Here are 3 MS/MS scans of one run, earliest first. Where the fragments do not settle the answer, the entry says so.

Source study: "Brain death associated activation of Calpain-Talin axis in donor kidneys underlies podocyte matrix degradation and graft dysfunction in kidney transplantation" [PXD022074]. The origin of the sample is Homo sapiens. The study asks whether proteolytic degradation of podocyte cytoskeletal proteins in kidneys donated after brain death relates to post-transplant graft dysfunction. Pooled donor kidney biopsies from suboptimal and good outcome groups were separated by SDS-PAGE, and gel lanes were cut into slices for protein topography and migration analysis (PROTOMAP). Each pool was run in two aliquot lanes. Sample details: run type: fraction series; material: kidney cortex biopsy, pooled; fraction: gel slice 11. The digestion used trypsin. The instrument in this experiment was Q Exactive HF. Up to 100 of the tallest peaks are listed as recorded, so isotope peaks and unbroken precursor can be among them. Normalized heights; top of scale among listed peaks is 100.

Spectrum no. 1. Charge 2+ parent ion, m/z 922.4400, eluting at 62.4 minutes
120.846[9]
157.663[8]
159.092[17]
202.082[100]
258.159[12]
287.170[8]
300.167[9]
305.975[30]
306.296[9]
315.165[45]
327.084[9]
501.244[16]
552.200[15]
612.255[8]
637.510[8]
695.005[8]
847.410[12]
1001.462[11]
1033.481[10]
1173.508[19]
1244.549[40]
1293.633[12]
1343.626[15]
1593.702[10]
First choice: no reliable match

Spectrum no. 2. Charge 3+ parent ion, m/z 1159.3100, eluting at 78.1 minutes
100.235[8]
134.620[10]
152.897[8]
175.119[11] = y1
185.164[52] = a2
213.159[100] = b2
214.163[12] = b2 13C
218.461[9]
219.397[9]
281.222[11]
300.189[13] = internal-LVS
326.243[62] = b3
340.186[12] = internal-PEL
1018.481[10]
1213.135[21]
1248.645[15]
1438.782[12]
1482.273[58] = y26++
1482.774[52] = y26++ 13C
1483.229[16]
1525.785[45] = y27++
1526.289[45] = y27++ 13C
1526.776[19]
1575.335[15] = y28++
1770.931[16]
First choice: VLLVSPELQ[+0.9840]AAVEEILPSLKKDDVSIYYVSR as its M+1 isotope (60%)

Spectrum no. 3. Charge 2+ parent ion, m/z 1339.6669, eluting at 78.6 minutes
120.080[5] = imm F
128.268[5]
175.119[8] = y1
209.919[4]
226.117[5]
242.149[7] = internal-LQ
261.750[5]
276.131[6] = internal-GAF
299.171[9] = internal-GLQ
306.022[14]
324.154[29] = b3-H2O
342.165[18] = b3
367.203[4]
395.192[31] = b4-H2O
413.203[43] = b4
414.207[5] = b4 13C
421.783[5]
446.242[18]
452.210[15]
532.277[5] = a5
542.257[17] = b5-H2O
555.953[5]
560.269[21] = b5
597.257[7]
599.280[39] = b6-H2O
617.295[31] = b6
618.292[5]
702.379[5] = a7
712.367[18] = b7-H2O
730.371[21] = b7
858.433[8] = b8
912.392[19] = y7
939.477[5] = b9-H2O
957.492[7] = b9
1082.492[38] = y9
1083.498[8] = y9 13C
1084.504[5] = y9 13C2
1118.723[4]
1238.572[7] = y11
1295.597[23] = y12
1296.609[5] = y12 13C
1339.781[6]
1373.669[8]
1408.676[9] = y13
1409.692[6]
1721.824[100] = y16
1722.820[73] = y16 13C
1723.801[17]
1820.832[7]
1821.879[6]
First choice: [+42.0106]-ELGAFGLQVPSELGGVGLC[+57.0215]NTQYAR (85%)